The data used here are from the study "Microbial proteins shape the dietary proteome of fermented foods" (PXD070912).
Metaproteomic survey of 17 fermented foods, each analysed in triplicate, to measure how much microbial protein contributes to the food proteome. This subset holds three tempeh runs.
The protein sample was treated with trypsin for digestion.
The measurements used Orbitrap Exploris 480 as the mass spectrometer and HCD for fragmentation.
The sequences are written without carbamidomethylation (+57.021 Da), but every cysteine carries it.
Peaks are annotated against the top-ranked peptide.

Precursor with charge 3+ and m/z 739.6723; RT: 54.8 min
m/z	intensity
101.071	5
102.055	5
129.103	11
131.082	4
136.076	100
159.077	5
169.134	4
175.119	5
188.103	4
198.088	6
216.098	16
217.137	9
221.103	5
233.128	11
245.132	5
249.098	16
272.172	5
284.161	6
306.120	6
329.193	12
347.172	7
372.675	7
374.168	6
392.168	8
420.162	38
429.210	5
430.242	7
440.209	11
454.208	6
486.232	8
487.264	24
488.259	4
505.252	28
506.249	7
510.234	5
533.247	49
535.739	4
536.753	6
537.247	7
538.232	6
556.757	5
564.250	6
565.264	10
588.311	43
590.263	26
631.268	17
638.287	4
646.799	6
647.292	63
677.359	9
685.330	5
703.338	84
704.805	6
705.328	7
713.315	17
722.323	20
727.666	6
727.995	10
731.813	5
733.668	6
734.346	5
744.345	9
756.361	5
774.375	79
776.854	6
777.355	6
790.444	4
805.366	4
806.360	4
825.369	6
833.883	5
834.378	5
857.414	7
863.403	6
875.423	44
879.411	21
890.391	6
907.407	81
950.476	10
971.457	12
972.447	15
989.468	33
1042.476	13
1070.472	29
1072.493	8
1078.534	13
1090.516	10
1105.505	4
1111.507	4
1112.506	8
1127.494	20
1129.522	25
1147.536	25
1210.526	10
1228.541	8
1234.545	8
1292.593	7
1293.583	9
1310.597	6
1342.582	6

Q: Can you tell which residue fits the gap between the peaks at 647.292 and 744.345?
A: Delta = 97.053; match: proline (P) (residue mass 97.053).

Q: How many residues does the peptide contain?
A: Residues: 22.

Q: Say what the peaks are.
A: y1 at 175.12 | y2 at 272.17 | y3 at 329.19 | y4 at 430.24 | y5 at 487.26 | y6 at 588.31 | y7 at 703.34 | y8 at 774.38 | y9 at 875.42 | y10 at 989.47 | y11 at 1090.52 | y12 at 1147.54 | y13 at 1310.60 | b2 at 249.10 | b3 at 306.12 | b4 at 420.16 | b5 at 533.25 | b7 at 647.29 | b8 at 744.35 | b8(2+) at 372.68 | b9 at 907.41 | b9(2+) at 454.21 | b10 at 1070.47 | b10(2+) at 535.74 | b11 at 1127.49 | b11(2+) at 564.25 | b12 at 1228.54 | b13 at 1342.58 | b14(2+) at 722.32 | y7-H2O at 685.33 | y8-H2O at 756.36 | y9-H2O at 857.41 | y9-H2O(2+) at 429.21 | y10-H2O at 971.46 | y10-NH3 at 972.45 | y10-H2O(2+) at 486.23 | y11-H2O(2+) at 536.75 | y11-NH3(2+) at 537.25 | y12-H2O at 1129.52 | y12-H2O(2+) at 565.26 | y13-H2O at 1292.59 | y13-NH3 at 1293.58 | y13-H2O(2+) at 646.80 | y15-H2O(2+) at 776.85 | y15-NH3(2+) at 777.36 | y16-H2O(2+) at 805.37 | y17-H2O(2+) at 833.88 | y17-NH3(2+) at 834.38 | b12-H2O at 1210.53 | b14-H2O(2+) at 713.32 | a2 at 221.10 | a4 at 392.17 | a5 at 505.25 | a9 at 879.41 | a10 at 1042.48 | prec-H2O(3+) at 733.67 | int. GT-CO at 131.08 | int. GT at 159.08 | int. TN-CO at 188.10 | int. TN-H2O at 198.09 | int. TN at 216.10 | int. GTNT at 374.17 | immonium Q at 101.07 | immonium Y at 136.08

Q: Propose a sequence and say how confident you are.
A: (-17.03)-QHGNIGGPYYGTNTADTGTGPR (very high, 99%)